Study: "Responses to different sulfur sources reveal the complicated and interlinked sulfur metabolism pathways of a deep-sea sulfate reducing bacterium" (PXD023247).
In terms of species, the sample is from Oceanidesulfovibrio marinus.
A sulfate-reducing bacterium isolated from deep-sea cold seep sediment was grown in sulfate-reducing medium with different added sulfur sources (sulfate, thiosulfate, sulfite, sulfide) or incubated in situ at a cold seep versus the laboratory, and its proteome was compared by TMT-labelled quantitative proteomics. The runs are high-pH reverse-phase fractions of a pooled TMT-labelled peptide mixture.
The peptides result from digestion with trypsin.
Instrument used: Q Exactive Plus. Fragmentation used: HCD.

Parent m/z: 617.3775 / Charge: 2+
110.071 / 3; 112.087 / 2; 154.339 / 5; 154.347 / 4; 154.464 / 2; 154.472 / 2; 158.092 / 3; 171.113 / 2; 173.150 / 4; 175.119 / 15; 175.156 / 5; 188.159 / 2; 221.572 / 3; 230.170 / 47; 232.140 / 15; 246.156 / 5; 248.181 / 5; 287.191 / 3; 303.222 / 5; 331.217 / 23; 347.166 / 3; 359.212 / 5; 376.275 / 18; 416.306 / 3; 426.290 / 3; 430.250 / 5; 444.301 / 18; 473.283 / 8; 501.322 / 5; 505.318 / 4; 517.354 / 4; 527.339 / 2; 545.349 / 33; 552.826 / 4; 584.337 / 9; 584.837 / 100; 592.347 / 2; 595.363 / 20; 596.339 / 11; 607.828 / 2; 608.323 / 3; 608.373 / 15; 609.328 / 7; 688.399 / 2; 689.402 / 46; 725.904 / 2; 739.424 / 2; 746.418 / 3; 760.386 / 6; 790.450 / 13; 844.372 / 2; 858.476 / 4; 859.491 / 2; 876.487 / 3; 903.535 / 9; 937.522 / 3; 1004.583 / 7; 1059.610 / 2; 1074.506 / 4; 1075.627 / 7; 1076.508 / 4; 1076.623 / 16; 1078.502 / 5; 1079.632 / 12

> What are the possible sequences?
(tmt)-TLTPSEK(tmt)
Certainty: confident

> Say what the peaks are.
| m/z | ion |
|---|---|
| 230.17 | intact tag |
| 689.40 | y4 |
| 545.35 | b3 |
| 331.22 | b1 |
| 444.30 | b2 |
| 376.28 | y1 |
| 608.37 | precursor-H2O(2+) |
| 790.45 | y5 |
| 903.54 | y6 |
| 303.22 | a1 |
| 858.48 | b6 |
| 517.35 | a3 |
| 505.32 | y2 |
| 416.31 | a2 |
| 426.29 | b2-H2O |
| 592.35 | y3 |
| 527.34 | b3-H2O |

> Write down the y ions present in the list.
y1, y2, y3, y4, y5 and y6.

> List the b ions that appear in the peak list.
b1, b2, b3 and b6.

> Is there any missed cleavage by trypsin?
None present.

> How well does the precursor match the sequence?
The m/z should be 617.3764 in theory, so the error is +1.8 ppm.